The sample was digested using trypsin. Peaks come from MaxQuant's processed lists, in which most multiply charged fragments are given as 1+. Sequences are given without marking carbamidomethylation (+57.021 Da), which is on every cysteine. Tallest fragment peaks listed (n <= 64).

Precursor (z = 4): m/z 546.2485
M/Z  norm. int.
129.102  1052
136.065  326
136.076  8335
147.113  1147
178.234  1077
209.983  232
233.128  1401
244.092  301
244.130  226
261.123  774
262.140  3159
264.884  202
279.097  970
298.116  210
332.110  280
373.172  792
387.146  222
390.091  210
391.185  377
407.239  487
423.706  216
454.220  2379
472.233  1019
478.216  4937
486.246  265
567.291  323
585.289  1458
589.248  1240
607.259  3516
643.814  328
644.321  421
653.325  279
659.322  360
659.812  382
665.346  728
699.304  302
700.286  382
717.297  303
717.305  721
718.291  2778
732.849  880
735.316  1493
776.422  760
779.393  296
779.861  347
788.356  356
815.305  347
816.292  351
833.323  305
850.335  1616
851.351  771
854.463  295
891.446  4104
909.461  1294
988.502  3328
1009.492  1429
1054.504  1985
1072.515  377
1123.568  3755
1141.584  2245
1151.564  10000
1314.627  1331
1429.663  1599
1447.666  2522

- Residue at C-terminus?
  Lysine (K).

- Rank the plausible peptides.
  EWRPPKDPYYDQESEDK, probability 99%

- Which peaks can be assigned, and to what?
  147.113 [y1], 262.140 [y2], 391.185 [y3], 478.216 [y4], 607.259 [y5], 735.316 [y6], 850.335 [y7], 472.233 [b3], 909.461 [b7], 585.289 [b9++], 1447.666 [b11], 788.356 [b12++], 129.102 [y1-H2O], 244.130 [y2-H2O], 373.172 [y3-H2O], 589.248 [y5-H2O], 717.305 [y6-H2O], 718.291 [y6-NH3], 833.323 [y7-NH3], 298.116 [b2-H2O], 454.220 [b3-H2O], 776.422 [b6-H2O], 891.446 [b7-H2O], 988.502 [b8-H2O], 1151.564 [b9-H2O], 1314.627 [b10-H2O], 1429.663 [b11-H2O], 779.861 [b12-NH3++], 233.128 [internal PY-CO], 244.092 [internal DQ], 261.123 [internal PY], 279.097 [internal YD], 332.110 [internal SED], 136.076 [Imm-Y]

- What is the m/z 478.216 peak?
  The ion observed at m/z 478.216 is y4. It represents the last 4 residues (SEDK), charge 1+.

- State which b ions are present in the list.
  b3, b7, b9, b11 and b12.

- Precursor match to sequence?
  The deviation from the calculated m/z of 546.2485 is -0.1 ppm.